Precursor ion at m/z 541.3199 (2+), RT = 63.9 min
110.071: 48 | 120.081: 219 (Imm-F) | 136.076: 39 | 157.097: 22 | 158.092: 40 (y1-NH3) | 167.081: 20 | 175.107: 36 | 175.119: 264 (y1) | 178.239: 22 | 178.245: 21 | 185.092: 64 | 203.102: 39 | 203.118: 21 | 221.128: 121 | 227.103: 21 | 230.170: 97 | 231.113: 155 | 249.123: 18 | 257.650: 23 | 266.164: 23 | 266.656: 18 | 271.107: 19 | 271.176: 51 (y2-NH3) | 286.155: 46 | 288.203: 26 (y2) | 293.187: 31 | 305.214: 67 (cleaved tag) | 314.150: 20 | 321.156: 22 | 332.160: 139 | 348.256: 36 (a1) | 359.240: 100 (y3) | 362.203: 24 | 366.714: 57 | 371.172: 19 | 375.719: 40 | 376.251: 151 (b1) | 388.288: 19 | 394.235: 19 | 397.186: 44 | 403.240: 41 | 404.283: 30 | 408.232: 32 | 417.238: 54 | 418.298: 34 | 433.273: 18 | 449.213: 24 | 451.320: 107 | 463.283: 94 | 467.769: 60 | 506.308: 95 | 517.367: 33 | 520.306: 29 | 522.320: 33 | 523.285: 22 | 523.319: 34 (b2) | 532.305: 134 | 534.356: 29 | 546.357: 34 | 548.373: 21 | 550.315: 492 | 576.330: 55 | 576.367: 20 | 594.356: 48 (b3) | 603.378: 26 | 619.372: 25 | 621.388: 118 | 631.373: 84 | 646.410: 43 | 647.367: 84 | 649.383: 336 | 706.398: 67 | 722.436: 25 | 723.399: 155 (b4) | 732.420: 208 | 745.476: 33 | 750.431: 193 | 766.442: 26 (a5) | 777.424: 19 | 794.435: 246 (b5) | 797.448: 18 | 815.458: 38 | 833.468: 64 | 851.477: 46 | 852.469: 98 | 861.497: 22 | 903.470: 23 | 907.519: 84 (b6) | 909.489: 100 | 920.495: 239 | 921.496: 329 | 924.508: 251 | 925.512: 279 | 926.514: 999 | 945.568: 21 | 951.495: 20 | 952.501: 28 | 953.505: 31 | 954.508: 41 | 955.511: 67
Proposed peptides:
* [TMTpro]-AFAEALR (high, 90%)
* [TMTpro]-AAEAFLR (very low, 5%)
Different peptides fit this precursor.
Mods: a TMTpro tag on the N-terminus; Calculated mass: 1080.6252 Da; Mass error: +0.0 ppm; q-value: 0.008; Source protein: Nucleotide-binding oligomerization domain-containing protein 1 (NOD1, Q9Y239); Position in protein: 831-837; Species: Homo sapiens; Measured neutral mass: 1080.625 Da; Order taken from the database: none

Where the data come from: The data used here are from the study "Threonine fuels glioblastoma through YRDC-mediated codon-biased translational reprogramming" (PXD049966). Organism: Homo sapiens. The sample: strain: GSC456; material: glioblastoma stem cells; health: glioblastoma; fraction: 04. Proteins were cut into peptides with trypsin. The instrument in this experiment was Orbitrap Fusion Lumos; ions were fragmented by HCD.